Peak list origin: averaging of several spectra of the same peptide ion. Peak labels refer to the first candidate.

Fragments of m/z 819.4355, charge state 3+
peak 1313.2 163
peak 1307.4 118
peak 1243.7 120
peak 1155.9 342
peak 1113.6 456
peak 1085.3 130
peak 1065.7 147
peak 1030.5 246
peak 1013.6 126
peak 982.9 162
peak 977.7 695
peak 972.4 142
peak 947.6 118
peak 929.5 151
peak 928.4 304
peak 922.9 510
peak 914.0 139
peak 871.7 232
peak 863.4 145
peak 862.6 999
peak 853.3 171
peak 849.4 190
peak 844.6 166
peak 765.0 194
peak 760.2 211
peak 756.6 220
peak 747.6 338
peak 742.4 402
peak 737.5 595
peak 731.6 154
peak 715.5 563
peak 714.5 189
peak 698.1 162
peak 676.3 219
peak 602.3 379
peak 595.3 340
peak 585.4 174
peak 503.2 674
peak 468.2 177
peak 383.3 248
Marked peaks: 503.2 -> y4 | 602.3 -> y5 | 715.5 -> y6 | 929.5 -> y8 | 1030.5 -> y9 | 849.4 -> y15++ | 922.9 -> y16++ | 1113.6 -> y20++ | 760.2 -> b7 | 972.4 -> b9 | 871.7 -> b16++ | 928.4 -> b17++ | 977.7 -> b18++ | 1155.9 -> b21++ | 1013.6 -> y9-NH3 | 595.3 -> b6-H2O | 862.6 -> b16-H2O++ | 914.0 -> y16-NH3++ or y16-H2O++
Proposed sequence: ETPGEVFPDLDLLTTLLVNQNK
Confidence in the match: very high, 99%
Other possibilities: none close
Intensity explained: 60%
Bond coverage: 10 of 21
Source protein: Protein shq1 (shq1, O43076)
Protein positions: 79-100
Protein's organism: Schizosaccharomyces pombe

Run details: Origin (species): Schizosaccharomyces pombe. Ions fragmented via CID. Fragments were measured at unit resolution, so match them within 0.5 m/z.